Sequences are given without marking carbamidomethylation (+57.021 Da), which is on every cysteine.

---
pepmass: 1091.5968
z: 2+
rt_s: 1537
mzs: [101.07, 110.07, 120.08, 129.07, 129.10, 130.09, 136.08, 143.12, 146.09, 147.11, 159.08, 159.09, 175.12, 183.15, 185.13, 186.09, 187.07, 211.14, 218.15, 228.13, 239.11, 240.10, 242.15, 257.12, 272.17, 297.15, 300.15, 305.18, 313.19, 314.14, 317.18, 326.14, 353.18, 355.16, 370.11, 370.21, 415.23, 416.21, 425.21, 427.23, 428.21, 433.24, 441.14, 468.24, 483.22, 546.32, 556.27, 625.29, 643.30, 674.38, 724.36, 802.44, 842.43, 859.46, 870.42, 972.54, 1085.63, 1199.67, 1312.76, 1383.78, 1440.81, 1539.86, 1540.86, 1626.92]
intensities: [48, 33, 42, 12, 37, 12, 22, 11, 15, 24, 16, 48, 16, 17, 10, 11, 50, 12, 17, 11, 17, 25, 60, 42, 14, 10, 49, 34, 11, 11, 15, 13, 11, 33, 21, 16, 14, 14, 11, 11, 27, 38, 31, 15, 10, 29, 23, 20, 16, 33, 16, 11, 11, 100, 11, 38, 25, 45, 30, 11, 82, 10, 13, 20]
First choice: DALQQSVGALNLLGQQIQSAK (0.99)
PTMs: none; Molecular formula: C93H160N28O32; Share of listed intensity explained: 71%; Cleavages seen: 19 of 20; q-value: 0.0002; Measured neutral mass: 2181.179 Da; Order not fixed by the main ion series: D1-A2
Interpreted peaks: 859.46: y8; 1440.81: y14; 242.15: internal LQ; 187.07: b2; 300.15: b3; 101.07: immonium Q; 1199.67: y11; 257.12: internal QQ; 433.24: y4; 972.54: y9; 129.10: y1-H2O; 305.18: y3; 674.38: y6; 1312.76: y12; 546.32: y5; 428.21: b4; 1085.63: y10; 147.11: y1; 556.27: b5; 625.29: b6-H2O; 1626.92: y16; 218.15: y2; 643.30: b6; 159.08: a2; 724.36: b7-H2O; 415.23: y4-H2O; 416.21: y4-NH3; 1540.86: y15 iso1; 130.09: y1-NH3; 129.07: internal GA; 228.13: internal LN; 427.23: internal LGQQ; 314.14: internal GQQ; 1383.78: y13; 186.09: internal GQ; 313.19: internal ALQ; 842.43: y8-NH3; 802.44: y7; 870.42: b9; 1539.86: y15; 185.13: internal AL

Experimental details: Cleaved with trypsin. Instrument = Q Exactive HF; fragmentation = HCD.